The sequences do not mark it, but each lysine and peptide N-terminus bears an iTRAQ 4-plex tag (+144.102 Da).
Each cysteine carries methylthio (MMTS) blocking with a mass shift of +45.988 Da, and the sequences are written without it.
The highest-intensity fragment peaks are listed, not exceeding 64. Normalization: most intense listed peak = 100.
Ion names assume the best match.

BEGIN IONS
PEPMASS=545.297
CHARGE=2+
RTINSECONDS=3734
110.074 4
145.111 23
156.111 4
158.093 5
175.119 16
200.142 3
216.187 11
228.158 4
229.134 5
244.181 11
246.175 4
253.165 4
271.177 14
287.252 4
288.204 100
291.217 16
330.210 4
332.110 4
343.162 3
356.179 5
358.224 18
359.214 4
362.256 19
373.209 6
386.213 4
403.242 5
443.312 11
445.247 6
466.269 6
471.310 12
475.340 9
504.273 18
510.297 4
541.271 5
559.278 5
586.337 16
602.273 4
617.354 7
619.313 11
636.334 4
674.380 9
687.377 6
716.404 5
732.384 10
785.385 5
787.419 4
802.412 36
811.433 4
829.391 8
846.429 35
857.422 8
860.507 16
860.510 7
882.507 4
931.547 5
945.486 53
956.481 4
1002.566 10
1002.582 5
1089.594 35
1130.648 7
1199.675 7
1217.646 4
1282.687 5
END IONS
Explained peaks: 288.204 y2; 802.412 b6; 846.429 y7; 145.111 tag ion; 358.224 b2; 504.273 y4; 175.119 y1; 586.337 b4; 271.177 y2-NH3; 471.310 b3; 443.312 a3; 244.181 b1; 216.187 a1; 619.313 y5; 732.384 y6; 829.391 y7-NH3; 687.377 b5; 785.385 b6-NH3; 158.093 y1-NH3; 602.273 y5-NH3; 332.110 int. DTD; 343.162 int. NID
Sequence: VNIDTDLR (very strong)
Mods: only the fixed ones
Elemental formula: C43[13C]3H80N13[15N]O16
Calculated monoisotopic mass: 1088.5948 Da
Intensity explained: 53%
Measured neutral mass: 1088.579 Da
Stretches of unproven order: none

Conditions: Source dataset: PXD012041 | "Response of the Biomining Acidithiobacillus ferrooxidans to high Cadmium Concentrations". Species of origin: Acidithiobacillus ferrooxidans ATCC 53993. Recorded for this sample: strain: ATCC 53993; material: cells; itraq mix: control (114), adapted to 100 mM CdSO4 (115), 60 min shock in 75 mM CdSO4 (116). Proteins were digested with trypsin. The experiment used TripleTOF 5600 as its mass spectrometer.